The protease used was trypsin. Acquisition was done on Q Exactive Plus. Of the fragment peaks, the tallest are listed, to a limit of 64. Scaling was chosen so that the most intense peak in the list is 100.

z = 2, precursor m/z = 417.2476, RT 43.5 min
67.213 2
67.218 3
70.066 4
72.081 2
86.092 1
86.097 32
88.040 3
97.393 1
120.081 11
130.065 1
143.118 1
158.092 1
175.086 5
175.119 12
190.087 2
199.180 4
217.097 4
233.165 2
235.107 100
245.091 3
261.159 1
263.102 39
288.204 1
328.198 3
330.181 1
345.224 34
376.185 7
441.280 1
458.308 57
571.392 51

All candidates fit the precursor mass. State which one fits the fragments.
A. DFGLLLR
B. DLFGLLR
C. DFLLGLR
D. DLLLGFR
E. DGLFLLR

C

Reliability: 0.99
Peak identities: 86.097: L/I immonium, 88.040: a1, 120.081: F immonium, 158.092: y1-NH3, 175.119: y1, 233.165: internal-FL-CO, 235.107: a2, 245.091: b2-H2O, 261.159: internal-FL, 263.102: b2, 288.204: y2, 328.198: y3-NH3, 345.224: y3, 376.185: b3, 441.280: y4-NH3, 458.308: y4, 571.392: y5